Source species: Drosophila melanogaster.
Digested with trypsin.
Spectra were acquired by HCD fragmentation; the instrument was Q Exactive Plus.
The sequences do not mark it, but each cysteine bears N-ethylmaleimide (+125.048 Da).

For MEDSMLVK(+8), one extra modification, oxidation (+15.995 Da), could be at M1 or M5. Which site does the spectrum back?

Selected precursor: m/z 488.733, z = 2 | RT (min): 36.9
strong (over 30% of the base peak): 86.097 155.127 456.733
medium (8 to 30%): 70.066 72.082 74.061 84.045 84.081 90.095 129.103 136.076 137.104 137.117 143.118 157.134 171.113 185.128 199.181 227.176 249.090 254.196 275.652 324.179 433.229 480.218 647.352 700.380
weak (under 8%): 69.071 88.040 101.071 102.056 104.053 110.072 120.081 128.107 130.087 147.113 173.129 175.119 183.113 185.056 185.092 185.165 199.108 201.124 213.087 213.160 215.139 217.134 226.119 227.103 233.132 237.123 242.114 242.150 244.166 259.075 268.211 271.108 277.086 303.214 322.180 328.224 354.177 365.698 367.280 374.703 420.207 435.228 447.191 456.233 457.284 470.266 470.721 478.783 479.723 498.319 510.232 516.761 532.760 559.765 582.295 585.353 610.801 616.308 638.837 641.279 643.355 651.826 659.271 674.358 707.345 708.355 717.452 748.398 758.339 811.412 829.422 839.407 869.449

For y5 at 585.353, y6 at 700.380 and y7 at 829.422, M1 gives a match and placement on M5 gives none. It is on M1, making the peptide M(ox)EDSMLVK(+8).

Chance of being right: 0.99
Labelled peaks:
- 72.082: Imm-V
- 84.045: Imm-E-H2O
- 86.097: Imm-L/I
- 88.040: Imm-D
- 102.056: Imm-E
- 104.053: Imm-M
- 137.117: y1-H2O
- 155.127: y1
- 213.087: b2-CH4SO
- 249.090: a2
- 254.196: y2
- 259.075: b2-H2O
- 277.086: b2
- 367.280: y3
- 447.191: DSML internal
- 456.733: p-CH4SO^2+
- 479.723: p-H2O^2+
- 480.218: p-NH3^2+
- 498.319: y4
- 585.353: y5
- 659.271: b6-CH4SO
- 700.380: y6
- 758.339: b7-CH4SO
- 811.412: y7-H2O
- 829.422: y7